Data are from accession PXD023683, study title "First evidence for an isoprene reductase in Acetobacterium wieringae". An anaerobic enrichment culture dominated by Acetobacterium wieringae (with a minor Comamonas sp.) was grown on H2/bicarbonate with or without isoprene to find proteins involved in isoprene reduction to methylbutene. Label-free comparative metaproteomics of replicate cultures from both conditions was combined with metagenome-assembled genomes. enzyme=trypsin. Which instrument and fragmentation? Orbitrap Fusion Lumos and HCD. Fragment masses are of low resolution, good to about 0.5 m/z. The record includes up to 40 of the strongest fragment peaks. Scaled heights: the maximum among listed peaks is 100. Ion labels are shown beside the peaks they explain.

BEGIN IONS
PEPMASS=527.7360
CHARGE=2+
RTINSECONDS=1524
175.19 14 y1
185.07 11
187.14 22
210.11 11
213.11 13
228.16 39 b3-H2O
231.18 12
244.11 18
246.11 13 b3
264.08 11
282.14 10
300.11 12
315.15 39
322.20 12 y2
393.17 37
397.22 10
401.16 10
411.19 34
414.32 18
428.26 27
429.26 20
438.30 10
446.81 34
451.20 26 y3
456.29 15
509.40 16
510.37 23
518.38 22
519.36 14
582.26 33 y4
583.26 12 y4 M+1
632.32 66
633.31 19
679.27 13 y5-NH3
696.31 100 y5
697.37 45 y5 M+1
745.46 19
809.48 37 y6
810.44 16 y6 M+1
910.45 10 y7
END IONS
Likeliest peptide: GSTLNMEM[+15.9949]R
Estimated confidence: 98%
Mods: oxidation on M8
Formula: C40H71N13O16S2
Calculated mass: 1053.4583 Da
Matched intensity: 40%
Order taken from the database: G1-S2